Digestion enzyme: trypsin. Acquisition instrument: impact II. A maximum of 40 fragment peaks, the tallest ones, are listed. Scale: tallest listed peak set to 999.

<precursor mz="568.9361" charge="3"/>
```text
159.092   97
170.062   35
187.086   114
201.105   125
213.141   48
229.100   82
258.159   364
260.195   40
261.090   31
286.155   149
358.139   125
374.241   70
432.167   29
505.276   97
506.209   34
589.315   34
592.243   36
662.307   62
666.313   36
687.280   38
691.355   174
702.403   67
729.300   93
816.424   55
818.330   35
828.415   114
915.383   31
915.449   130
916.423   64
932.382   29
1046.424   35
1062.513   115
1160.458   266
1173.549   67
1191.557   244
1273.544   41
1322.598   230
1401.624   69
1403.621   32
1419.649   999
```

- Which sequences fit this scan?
  VWPMEFSHWMNIK [firm, 99%]

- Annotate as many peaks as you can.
    159.092 Imm-W
  201.105 int(PM-CO)
  229.100 int(PM)
  258.159 a2
  260.195 y2
  261.090 int(ME)
  286.155 b2
  358.139 int(PME)
  374.241 y3
  432.167 int(WMN)
  505.276 y4
  592.243 int(PMEFS)
  691.355 y5
  729.300 int(PMEFSH)
  828.415 y6
  915.449 y7
  1062.513 y8
  1173.549 y9-H2O
  1191.557 y9
  1322.598 y10
  1401.624 y11-H2O
  1419.649 y11

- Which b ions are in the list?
  b2.

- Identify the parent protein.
  UDP-glucuronosyltransferase 2B17 (Ugt2b17, P08542), residues 28 to 40; number of other genes with the same peptide: 4.

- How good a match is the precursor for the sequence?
  The expected m/z is 568.9390, making the error -5.1 ppm.